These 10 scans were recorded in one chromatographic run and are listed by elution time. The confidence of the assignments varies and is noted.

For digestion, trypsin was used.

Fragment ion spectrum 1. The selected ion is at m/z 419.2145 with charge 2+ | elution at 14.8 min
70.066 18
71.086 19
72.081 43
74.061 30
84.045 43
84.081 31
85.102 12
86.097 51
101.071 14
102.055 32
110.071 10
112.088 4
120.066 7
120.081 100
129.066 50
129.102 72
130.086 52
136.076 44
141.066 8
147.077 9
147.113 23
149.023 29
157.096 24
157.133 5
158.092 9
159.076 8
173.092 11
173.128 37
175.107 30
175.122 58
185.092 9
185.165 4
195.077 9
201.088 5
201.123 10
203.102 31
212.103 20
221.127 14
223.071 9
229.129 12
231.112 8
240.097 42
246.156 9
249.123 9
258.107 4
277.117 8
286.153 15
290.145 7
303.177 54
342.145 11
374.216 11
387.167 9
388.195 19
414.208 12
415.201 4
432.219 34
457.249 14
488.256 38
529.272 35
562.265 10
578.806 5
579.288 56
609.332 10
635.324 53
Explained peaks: 175.122: y1 | 246.156: y2 | 374.216: y3 | 488.256: y4 | 635.324: y5 | 203.102: b2 | 158.092: y1-NH3 | 229.129: y2-NH3 | 185.092: b2-H2O | 74.061: a1 | 175.107: a2 | 84.045: imm(Q-NH3) | 101.071: imm(Q) | 112.088: imm(R-NH3) | 120.081: imm(F)
Match: TTFNQAR
Posterior probability: 80%
Competing matches: none

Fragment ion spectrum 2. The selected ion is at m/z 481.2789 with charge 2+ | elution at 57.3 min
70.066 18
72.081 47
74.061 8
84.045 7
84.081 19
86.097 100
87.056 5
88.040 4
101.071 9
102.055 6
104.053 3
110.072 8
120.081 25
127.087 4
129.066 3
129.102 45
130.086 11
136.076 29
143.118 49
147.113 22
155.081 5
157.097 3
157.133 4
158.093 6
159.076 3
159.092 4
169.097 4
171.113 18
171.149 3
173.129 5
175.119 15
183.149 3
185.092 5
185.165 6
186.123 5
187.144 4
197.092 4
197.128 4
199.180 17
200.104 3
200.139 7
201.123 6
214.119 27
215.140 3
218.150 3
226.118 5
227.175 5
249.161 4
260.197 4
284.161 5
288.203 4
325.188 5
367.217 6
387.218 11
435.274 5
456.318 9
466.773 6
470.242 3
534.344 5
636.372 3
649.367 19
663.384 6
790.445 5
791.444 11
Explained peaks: 175.119: y1 | 288.203: y2 | 435.274: y3 | 534.344: y4 | 663.384: y5 | 791.444: y6 | 171.113: b2 | 158.093: y1-NH3 | 387.218: y6-H2O++ | 143.118: a2 | 72.081: imm(V) | 84.045: imm(E-H2O) | 86.097: imm(L/I) | 101.071: imm(Q) | 102.055: imm(E) | 120.081: imm(F)
Match: AVQEVFIR
Posterior probability: 80%
Competing matches: none

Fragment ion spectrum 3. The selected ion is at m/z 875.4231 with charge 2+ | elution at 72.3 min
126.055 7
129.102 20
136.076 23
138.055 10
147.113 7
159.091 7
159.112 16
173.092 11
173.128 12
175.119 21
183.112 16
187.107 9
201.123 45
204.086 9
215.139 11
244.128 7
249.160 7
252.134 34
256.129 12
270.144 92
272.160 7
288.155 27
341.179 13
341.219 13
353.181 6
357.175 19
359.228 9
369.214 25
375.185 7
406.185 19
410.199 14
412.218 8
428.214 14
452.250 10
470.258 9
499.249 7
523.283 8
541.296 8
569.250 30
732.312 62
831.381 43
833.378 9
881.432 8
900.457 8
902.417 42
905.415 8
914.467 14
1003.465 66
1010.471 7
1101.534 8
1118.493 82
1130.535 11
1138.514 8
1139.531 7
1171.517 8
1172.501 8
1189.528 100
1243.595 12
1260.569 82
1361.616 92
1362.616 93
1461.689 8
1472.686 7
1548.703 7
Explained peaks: none made
Match: not identified
Several fragments fit a peptide of similar m/z: LSSVTAADTAVYYC[Carbamidomethyl]AR, 2+, precursor 874.42. Ions: 175.119: y1 | 201.123: b2 | 288.155: b3 | 406.185: y3 | 569.250: y4 | 732.312: y5 | 831.381: y6 | 902.417: y7 | 1003.465: y8 | 1118.493: y9 | 1189.528: y10 | 1260.569: y11 | 1361.616: y12

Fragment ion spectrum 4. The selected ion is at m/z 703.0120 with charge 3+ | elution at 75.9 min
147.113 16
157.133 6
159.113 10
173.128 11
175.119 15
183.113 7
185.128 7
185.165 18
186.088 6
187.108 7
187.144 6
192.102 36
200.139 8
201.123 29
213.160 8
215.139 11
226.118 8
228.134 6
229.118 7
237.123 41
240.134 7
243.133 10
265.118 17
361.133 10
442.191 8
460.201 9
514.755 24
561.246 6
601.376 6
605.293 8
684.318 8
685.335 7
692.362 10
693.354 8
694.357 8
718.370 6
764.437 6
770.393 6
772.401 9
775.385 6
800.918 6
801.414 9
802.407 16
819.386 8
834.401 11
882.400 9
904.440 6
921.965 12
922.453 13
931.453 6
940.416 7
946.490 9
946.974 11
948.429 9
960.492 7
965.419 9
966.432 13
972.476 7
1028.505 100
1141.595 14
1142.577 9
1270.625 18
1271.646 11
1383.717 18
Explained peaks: none made
Match: not identified

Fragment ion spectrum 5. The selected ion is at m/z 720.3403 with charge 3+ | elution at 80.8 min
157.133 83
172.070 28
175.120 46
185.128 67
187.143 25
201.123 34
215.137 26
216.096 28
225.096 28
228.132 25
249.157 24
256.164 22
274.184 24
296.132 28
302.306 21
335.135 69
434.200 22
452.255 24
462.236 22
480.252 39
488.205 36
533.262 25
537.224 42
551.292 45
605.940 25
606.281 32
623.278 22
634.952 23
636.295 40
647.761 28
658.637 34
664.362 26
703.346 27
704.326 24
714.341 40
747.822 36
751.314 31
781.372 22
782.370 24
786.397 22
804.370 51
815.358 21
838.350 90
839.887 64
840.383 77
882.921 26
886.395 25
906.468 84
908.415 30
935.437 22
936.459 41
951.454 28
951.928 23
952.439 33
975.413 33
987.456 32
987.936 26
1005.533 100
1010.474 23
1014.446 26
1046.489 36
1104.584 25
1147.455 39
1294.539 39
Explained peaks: none made
Match: no reliable match

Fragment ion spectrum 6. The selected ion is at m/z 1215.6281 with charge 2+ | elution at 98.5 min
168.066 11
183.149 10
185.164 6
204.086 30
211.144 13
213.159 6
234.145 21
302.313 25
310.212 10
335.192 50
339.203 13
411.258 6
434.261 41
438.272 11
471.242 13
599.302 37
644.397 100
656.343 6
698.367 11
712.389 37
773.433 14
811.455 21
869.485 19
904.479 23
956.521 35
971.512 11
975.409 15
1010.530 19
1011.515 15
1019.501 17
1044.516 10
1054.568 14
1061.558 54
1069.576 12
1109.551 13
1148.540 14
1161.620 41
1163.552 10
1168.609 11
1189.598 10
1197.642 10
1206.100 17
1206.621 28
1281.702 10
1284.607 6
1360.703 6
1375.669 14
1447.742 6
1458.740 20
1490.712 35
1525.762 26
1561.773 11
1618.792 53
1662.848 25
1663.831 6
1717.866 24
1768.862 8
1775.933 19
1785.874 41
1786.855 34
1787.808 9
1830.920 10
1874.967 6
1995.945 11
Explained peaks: none made
Match: no confident match

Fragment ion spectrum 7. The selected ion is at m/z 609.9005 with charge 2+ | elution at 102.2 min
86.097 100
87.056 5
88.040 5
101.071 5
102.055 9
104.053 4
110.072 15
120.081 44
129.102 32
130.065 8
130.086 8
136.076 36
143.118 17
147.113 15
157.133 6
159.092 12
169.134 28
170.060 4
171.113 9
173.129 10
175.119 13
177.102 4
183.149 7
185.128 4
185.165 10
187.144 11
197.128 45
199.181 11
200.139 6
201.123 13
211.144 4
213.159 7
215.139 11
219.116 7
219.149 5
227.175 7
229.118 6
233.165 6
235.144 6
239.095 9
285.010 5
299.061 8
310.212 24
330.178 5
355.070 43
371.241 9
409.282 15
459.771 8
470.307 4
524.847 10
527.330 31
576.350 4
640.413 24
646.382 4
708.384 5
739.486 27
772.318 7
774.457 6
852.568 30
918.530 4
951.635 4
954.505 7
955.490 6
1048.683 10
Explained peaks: none made
Match: unknown

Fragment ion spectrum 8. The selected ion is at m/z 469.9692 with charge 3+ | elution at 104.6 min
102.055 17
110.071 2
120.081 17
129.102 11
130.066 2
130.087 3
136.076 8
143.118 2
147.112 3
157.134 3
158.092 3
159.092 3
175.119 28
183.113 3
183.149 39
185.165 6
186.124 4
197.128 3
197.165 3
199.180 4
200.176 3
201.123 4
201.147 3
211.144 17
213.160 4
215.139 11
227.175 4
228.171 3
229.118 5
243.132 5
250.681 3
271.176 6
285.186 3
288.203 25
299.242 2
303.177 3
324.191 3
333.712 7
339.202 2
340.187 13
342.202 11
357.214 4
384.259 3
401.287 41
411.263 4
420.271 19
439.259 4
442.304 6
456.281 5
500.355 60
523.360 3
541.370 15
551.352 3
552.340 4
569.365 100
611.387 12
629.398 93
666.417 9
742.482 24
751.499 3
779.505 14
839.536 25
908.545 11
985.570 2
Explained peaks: none made
Match: no confident match

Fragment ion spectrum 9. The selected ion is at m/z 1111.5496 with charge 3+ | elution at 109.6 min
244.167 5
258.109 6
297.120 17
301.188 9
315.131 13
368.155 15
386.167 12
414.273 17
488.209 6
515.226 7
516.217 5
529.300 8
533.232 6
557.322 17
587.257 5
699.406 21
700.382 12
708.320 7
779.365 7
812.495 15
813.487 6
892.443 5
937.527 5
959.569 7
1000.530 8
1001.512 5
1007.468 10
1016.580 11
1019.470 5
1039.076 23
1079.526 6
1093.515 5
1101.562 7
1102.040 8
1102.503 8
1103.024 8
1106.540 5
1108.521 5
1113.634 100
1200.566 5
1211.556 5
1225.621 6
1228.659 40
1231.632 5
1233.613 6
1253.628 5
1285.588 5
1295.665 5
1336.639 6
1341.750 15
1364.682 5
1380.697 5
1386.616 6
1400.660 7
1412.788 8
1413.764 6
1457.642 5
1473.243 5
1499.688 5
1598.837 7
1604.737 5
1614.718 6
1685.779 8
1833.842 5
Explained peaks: none made
Match: unidentified

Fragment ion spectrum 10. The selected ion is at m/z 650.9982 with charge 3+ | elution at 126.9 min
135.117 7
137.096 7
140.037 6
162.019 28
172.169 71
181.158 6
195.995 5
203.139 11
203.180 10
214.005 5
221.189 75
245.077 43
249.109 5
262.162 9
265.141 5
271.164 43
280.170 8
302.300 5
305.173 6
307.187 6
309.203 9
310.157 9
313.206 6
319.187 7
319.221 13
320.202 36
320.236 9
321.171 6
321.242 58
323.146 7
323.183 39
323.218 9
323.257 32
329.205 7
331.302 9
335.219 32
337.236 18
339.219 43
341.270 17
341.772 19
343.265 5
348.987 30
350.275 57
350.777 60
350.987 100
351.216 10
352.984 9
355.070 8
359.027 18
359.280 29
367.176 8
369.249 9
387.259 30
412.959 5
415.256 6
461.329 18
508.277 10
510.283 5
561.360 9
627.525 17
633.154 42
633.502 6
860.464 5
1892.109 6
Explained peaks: none made
Match: unassigned